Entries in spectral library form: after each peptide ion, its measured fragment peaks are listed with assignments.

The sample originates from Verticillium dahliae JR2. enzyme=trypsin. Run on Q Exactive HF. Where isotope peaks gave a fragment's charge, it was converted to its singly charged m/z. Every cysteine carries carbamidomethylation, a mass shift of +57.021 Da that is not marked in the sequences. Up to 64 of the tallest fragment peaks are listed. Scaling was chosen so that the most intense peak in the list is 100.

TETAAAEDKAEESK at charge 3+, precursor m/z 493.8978
115.0866 -- 8 (internal AA-CO)
129.1023 -- 58 (y1-H2O)
129.8572 -- 6
130.0858 -- 7 (y1-NH3)
132.3251 -- 7
140.0701 -- 34
143.0807 -- 8 (internal AA)
145.0967 -- 36
147.1125 -- 10 (y1)
159.0763 -- 6
168.0652 -- 11
170.3050 -- 6
173.0558 -- 10
173.0921 -- 46 (y3-H2O^2)
185.0914 -- 15
203.1027 -- 100 (a2)
213.0864 -- 30 (b2-H2O)
231.0974 -- 50 (b2)
234.1443 -- 34 (y2)
244.1281 -- 27 (internal DK)
333.9929 -- 6
363.1850 -- 8 (y3)
440.2265 -- 9
481.9881 -- 7
488.2440 -- 7
492.2287 -- 8 (y4)
539.2560 -- 9 (y10^2)
563.2697 -- 12 (y5)
574.7739 -- 9 (y11^2)
670.3854 -- 23
715.3229 -- 9
806.3802 -- 8 (y7)
935.4260 -- 11 (y8)
1077.4928 -- 14 (y10)
1249.5804 -- 15 (y12)
1303.2450 -- 6
Match confidence: confident, 99%

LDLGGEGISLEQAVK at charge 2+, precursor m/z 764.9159
120.0812 -- 25
129.1024 -- 15 (y1-H2O)
130.0866 -- 11 (y1-NH3)
136.0755 -- 6
141.1026 -- 4
147.1130 -- 16 (y1)
155.0815 -- 7
157.0972 -- 7
169.0965 -- 8
171.1129 -- 14 (internal LG)
183.1126 -- 12
187.0708 -- 10 (internal GE)
201.1235 -- 39 (a2)
211.1436 -- 8
228.1342 -- 8 (internal LGG)
229.1186 -- 65 (b2)
230.1159 -- 9
244.0932 -- 17 (internal GGE)
246.1804 -- 10 (y2)
286.1409 -- 16 (internal DLG)
312.1529 -- 4
317.2177 -- 17 (y3)
325.1488 -- 4
329.1820 -- 9
342.2024 -- 9 (b3)
343.1597 -- 14 (internal DLGG)
357.1741 -- 18
386.2016 -- 7
396.1841 -- 5
399.2235 -- 7 (b4)
414.1978 -- 8
415.2356 -- 7
428.2502 -- 11 (y4-NH3)
438.2322 -- 4 (b5-H2O)
445.2778 -- 22 (y4)
454.1934 -- 7
456.2466 -- 10 (b5)
472.2034 -- 11
472.2727 -- 7
499.2854 -- 8
557.2941 -- 4 (y5-NH3)
569.3277 -- 7
574.3239 -- 18 (y5)
614.3137 -- 7 (a7)
624.3018 -- 6 (b7-H2O)
628.3282 -- 7
642.3141 -- 9 (b7)
649.3318 -- 7
687.4114 -- 15 (y6)
709.3937 -- 7
727.3997 -- 4
774.4365 -- 100 (y7)
854.5002 -- 42
887.5253 -- 15 (y8)
888.5167 -- 4
944.5417 -- 93 (y9)
956.4954 -- 6
1073.5844 -- 21 (y10)
1130.6075 -- 34 (y11)
1187.6250 -- 79 (y12)
1300.7076 -- 10 (y13)
1301.6945 -- 8
1415.7427 -- 4 (y14)
1484.8167 -- 5
Match confidence: confident, 99%

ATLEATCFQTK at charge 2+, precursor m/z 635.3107
100.0760 -- 16
101.0716 -- 3 (imm Q)
104.9760 -- 2
110.0602 -- 4
127.0865 -- 4
129.1024 -- 15 (y1-H2O)
130.0859 -- 11 (y1-NH3)
131.0818 -- 2
133.0435 -- 4 (imm C(cam))
136.0756 -- 14
145.0970 -- 27 (a2)
147.1126 -- 14 (y1)
155.0816 -- 21 (b2-H2O)
158.9633 -- 3
169.1325 -- 3
173.0923 -- 37 (b2)
175.1188 -- 9
183.0764 -- 3 (internal EA-H2O)
187.1441 -- 29 (internal TL-CO)
197.1278 -- 9 (internal TL-H2O)
201.0865 -- 3 (internal EA)
201.1228 -- 4
215.1389 -- 45 (internal TL)
216.1356 -- 6
223.1437 -- 3
223.3082 -- 4
230.1493 -- 3 (y2-H2O)
234.1438 -- 5
243.1342 -- 35 (internal LE)
247.1083 -- 4
248.1609 -- 17 (y2)
262.0850 -- 10 (internal TC)
268.1657 -- 60 (b3-H2O)
308.1073 -- 3 (internal CF)
314.1697 -- 9 (internal LEA)
315.1101 -- 3 (internal ATC-H2O)
333.1207 -- 3 (internal ATC)
358.2096 -- 8 (y3-H2O)
359.1926 -- 12 (y3-NH3)
376.2195 -- 15 (y3)
397.2068 -- 5 (b4-H2O)
415.2182 -- 10 (b4)
426.2006 -- 2
436.1633 -- 5 (internal CFQ)
442.8448 -- 3
496.4433 -- 3
518.7149 -- 2
518.8262 -- 4
523.2860 -- 16 (y4)
530.2146 -- 2
537.2106 -- 4 (internal TCFQ)
572.5234 -- 3
683.3187 -- 27 (y5)
767.3528 -- 2
784.3651 -- 55 (y6)
793.3581 -- 3
837.3927 -- 14 (y7-H2O)
838.3819 -- 5 (y7-NH3)
855.4058 -- 100 (y7)
966.4252 -- 13 (y8-H2O)
967.4484 -- 8
984.4469 -- 64 (y8)
1026.5322 -- 3
1097.5186 -- 26 (y9)
Match confidence: confident, 99%

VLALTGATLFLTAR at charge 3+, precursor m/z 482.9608
120.0810 -- 56 (imm F)
129.1019 -- 2
133.0864 -- 2
145.0969 -- 2 (internal AT-CO)
157.1336 -- 15 (internal LA-CO)
158.0923 -- 5 (y1-NH3)
159.0763 -- 5 (internal TG)
173.0926 -- 2 (internal AT)
175.1189 -- 22 (y1)
185.1285 -- 14 (internal LA)
185.1649 -- 45 (a2)
187.1448 -- 11 (internal LT-CO)
197.1282 -- 2 (internal LT-H2O)
212.1022 -- 5 (internal TGA-H2O)
213.1598 -- 28 (b2)
215.1400 -- 8 (internal LT)
222.7544 -- 5
229.1291 -- 5 (y2-NH3)
230.1130 -- 6 (internal TGA)
233.1648 -- 14 (internal LF-CO)
246.1565 -- 8 (y2)
261.1594 -- 7 (internal LF)
268.1662 -- 5 (internal ALT-H2O)
284.1971 -- 17 (b3)
286.1757 -- 3 (internal ALT)
296.1960 -- 2
301.1488 -- 2
303.1753 -- 3
313.1497 -- 6
325.1874 -- 2
330.1774 -- 6 (y3-NH3)
343.1976 -- 2 (internal ALTG)
347.2035 -- 49 (y3)
362.2077 -- 1 (internal TLF)
367.2328 -- 1
369.2863 -- 1 (a4)
381.2520 -- 1
397.2826 -- 2 (b4)
414.2321 -- 3
424.2554 -- 2
426.2345 -- 5
442.2699 -- 9
460.2877 -- 64 (y4)
497.2683 -- 4
513.3036 -- 2
555.3514 -- 2 (b6)
564.3383 -- 1
573.3182 -- 1
582.3636 -- 3
590.3333 -- 2 (y5-NH3)
607.3565 -- 100 (y5)
610.3556 -- 4
626.3867 -- 3 (b7)
633.3353 -- 2
691.4088 -- 2
709.4218 -- 10 (b8-H2O)
720.4413 -- 21 (y6)
727.4348 -- 2 (b8)
821.4883 -- 11 (y7)
892.5236 -- 3 (y8)
931.5252 -- 2
949.5468 -- 9 (y9)
1032.5818 -- 4 (y10-H2O)
1050.5900 -- 6 (y10)
Match confidence: confident, 99%